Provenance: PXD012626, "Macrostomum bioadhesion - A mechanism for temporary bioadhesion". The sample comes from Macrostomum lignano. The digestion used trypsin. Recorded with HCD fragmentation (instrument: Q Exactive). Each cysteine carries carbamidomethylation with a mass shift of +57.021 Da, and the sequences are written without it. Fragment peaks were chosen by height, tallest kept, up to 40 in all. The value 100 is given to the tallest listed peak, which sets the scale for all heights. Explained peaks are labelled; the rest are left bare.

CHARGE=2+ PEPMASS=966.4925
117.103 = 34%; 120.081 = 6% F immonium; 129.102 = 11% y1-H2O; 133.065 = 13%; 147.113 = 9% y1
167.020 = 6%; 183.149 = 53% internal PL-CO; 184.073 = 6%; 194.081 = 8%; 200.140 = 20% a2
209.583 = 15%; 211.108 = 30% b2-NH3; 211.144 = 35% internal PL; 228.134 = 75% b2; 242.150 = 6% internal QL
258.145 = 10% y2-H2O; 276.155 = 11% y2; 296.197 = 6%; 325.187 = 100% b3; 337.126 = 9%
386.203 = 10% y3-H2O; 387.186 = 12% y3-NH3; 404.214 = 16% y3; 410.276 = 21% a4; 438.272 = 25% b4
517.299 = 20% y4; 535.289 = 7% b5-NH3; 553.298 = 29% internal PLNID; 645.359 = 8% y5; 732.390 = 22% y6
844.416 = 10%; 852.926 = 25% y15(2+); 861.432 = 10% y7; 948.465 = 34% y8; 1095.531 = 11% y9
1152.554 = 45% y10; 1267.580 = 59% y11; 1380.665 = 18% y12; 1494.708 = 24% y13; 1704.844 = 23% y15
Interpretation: VQPLNIDGFSESQLQEK
Confidence in the match: 0.99
Modifications: none; Theoretical neutral mass: 1930.9636 Da; Error: +3.5 ppm; Bond coverage: 15 of 16; Measured neutral mass: 1930.970 Da; Order not fixed by the main ion series: V1-Q2